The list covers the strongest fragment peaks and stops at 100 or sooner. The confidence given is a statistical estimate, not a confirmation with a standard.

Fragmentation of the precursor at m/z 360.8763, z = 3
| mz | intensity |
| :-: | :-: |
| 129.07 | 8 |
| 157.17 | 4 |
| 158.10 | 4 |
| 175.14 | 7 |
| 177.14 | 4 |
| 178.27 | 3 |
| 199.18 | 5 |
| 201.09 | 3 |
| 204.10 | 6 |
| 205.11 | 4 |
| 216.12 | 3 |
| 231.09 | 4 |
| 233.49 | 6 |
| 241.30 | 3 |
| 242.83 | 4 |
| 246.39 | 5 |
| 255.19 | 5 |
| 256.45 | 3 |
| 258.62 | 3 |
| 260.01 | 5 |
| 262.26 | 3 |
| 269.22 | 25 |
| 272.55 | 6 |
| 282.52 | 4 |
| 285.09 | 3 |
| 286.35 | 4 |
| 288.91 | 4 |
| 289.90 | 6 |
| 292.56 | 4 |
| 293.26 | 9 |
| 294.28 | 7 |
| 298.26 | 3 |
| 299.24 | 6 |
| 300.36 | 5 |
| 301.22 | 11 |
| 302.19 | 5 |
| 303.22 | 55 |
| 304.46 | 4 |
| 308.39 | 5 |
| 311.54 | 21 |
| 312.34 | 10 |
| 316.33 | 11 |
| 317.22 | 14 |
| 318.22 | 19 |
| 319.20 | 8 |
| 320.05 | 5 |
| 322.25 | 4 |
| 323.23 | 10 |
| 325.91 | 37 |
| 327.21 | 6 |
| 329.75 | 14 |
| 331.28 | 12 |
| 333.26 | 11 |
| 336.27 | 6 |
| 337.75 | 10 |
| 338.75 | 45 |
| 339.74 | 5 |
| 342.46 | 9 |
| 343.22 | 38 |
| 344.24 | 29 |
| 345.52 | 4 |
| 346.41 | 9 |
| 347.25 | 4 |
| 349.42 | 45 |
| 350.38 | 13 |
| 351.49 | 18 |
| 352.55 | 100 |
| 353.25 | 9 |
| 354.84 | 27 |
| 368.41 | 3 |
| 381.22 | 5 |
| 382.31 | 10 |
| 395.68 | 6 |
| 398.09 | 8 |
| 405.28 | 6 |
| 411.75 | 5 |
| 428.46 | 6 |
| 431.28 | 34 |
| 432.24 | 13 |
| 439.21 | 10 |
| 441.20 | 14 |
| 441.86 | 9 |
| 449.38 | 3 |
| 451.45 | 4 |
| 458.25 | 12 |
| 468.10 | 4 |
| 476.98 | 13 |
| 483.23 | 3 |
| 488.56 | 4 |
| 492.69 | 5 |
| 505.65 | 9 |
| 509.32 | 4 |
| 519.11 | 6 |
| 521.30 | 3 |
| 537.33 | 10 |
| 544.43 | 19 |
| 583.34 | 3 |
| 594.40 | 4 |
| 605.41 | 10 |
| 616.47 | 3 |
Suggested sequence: AKHEALINGK
ID confidence: almost certain
PTMs: none | Elemental formula: C47H81N15O14 | Bond coverage: 6 of 9 | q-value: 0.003 | Protein: Alanine racemase 2 (alr2, P63482) | Position in protein: 285-294 | Species: Staphylococcus aureus | Residues the ladder does not order: H3-A5, G9-K10
Fragment assignments: 325.91 -> b6++, 431.28 -> y4+, 269.22 -> b5++, 318.22 -> y3+, 544.43 -> y5+, 441.20 -> y8++, 432.24 -> y4+ isotope, 301.22 -> y3-NH3+, 439.21 -> b8++, 537.33 -> b5+, 382.31 -> b7++, 505.65 -> y9++, 204.10 -> y2+

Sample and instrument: The analysed material came from Staphylococcus aureus subsp. aureus str. Newman. Sample details: strain: Newman; material: cells; medium: chemically defined medium without methionine; treatment: methionine addition after methionine deprivation; dose: 10 mM methionine; time: 240 min after methionine addition; method: Orbitrap Elite, label-free. Protease used: trypsin. Fragmented using CID. Fragment masses are of low resolution, good to about 0.5 m/z.